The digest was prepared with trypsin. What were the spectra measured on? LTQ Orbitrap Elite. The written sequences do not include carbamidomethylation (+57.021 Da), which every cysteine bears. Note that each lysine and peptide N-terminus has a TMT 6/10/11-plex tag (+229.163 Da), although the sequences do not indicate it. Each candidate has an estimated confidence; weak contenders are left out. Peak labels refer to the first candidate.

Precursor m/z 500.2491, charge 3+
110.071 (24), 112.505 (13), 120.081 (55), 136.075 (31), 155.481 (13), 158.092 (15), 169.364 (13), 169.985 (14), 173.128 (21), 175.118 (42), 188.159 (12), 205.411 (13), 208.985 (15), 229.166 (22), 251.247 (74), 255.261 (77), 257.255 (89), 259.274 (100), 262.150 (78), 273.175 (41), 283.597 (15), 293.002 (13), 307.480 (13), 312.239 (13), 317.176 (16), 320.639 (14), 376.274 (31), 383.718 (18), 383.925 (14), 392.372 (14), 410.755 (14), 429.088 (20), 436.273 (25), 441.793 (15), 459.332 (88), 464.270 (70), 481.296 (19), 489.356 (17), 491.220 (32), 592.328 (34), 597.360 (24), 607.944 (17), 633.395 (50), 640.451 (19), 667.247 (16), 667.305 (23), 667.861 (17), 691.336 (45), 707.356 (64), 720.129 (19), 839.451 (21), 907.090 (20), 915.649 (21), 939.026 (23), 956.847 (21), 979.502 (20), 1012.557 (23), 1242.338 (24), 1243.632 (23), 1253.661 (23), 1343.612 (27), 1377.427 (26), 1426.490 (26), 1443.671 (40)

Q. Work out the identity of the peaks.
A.
  175.12 y1 +R
  262.15 y2 +S
  491.22 y4 +ND
  691.34 y6 +SL
  464.27 b2 +SF
  592.33 b3 +Q
  707.36 b4 +D
  158.09 y1-NH3
  436.27 a2
  120.08 imm F

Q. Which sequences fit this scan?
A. SFQDTSLNDSR, 0.99

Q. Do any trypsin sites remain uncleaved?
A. No missed sites.